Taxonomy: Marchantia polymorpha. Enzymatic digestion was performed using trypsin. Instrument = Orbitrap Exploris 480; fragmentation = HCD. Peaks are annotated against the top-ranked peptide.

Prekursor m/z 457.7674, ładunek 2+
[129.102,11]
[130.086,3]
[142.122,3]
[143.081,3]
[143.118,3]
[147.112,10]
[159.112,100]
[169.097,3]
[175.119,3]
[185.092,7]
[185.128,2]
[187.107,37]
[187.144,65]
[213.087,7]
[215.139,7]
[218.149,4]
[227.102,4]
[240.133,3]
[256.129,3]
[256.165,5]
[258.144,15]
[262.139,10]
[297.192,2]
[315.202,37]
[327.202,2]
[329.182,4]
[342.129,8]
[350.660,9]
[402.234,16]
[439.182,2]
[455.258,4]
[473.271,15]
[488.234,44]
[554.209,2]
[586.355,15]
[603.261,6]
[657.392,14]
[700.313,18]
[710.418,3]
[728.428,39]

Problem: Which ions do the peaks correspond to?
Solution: 129.102 = y1-H2O, 130.086 = y1-NH3, 143.081 = int AA, 147.112 = y1, 159.112 = a2, 169.097 = b2-H2O, 185.092 = int SP, 185.128 = int AI, 187.107 = b2, 218.149 = y2, 240.133 = b3-H2O, 256.129 = int ASP, 256.165 = int AAI, 258.144 = b3, 297.192 = y3-H2O, 315.202 = y3, 327.202 = int AAIA, 329.182 = b4, 402.234 = y4, 455.258 = y5-H2O, 473.271 = y5, 586.355 = y6, 657.392 = y7, 710.418 = y8-H2O, 728.428 = y8

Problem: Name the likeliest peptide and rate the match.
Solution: SVAAIASPAK
Reliability: confident, 99%

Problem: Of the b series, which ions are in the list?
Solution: b2, b3 and b4.